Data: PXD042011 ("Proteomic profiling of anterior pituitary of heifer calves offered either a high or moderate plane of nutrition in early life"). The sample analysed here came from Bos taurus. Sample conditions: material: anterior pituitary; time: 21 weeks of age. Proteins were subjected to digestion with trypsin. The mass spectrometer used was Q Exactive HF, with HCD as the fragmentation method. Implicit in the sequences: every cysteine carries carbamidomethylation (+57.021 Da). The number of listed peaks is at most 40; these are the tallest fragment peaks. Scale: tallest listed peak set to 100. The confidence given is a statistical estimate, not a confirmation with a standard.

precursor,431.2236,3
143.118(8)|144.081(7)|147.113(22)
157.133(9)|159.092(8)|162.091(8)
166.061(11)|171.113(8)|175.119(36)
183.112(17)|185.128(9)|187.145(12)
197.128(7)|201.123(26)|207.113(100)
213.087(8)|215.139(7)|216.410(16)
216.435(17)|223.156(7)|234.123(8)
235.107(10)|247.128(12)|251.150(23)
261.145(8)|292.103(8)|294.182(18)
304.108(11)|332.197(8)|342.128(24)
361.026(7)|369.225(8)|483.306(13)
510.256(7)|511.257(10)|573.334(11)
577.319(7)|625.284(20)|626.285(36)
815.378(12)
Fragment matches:
* 175.119 = y1
* 369.225 = y3
* 577.319 = y5
* 171.113 = b2
* 143.118 = a2
ID: LGGPGDAFHAPPR
Estimated probability: 0.90
Modifications: none; Molecular formula: C58H86N18O16; Precursor mass error: +1.6 ppm; Explained intensity: 11%; Cleavages seen: 4 of 12; Residues whose order the peaks leave open: L1-G2, G3-F8, H9-A10